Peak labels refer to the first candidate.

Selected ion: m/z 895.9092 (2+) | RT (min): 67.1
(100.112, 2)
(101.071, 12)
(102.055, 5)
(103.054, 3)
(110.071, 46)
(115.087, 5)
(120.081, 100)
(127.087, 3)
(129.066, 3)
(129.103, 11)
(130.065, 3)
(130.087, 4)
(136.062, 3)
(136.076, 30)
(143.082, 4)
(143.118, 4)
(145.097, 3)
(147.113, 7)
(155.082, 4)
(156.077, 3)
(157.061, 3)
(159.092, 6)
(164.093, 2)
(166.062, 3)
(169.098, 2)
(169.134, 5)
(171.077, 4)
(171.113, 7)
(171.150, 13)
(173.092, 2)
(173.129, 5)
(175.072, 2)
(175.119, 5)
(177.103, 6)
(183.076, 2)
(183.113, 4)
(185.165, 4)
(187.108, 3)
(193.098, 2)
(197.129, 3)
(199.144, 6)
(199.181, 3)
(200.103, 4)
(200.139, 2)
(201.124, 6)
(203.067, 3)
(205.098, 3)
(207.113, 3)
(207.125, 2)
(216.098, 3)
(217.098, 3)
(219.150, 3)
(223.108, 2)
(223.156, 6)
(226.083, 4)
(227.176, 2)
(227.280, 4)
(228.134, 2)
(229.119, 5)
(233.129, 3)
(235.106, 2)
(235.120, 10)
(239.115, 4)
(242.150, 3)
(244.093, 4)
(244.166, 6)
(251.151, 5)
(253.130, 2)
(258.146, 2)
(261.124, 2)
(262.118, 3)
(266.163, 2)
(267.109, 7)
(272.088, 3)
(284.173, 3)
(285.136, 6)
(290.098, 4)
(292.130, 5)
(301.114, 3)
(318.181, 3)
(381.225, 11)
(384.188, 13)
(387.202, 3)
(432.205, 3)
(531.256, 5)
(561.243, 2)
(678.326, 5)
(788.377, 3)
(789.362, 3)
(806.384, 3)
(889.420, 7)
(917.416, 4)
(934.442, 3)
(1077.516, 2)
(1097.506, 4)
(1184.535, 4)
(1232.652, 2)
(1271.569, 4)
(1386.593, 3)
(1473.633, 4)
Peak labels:
384.188,y3
531.256,y4
678.326,y5
806.384,y6
934.442,y7
1097.506,y8
1184.535,y9
1271.569,y10
1386.593,y11
1473.633,y12
171.113,b2
318.181,b3
229.119,y2-H2O
788.377,y6-H2O
789.362,y6-NH3
917.416,y7-NH3
387.202,b4-H2O
143.118,a2
157.061,SS-H2O internal
175.072,SS internal
177.103,GF-CO internal
203.067,SD internal
205.098,GF internal
207.113,FS-CO internal
217.098,FS-H2O internal
235.106,FS internal
239.115,HE-CO internal
267.109,HE internal
272.088,SDS-H2O internal
285.136,FH internal
290.098,SDS internal
292.130,YQ internal
432.205,FFH internal
561.243,FFHE internal
101.071,Imm-Q
102.055,Imm-E
110.071,Imm-H
120.081,Imm-F
136.076,Imm-Y
First choice: LGFSDSSYQQFFHEV [firm, 99%]
Modified residues: none
Molecular formula: C83H111N19O26
Calculated mass: 1789.7948 Da
Error: +5.1 ppm
Explained intensity: 57%
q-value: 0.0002
Observed mass: 1789.804 Da
Stretches of unproven order: L1-G2, H13-V15

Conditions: The proteins were cleaved with trypsin. The peptide ions were fragmented by HCD.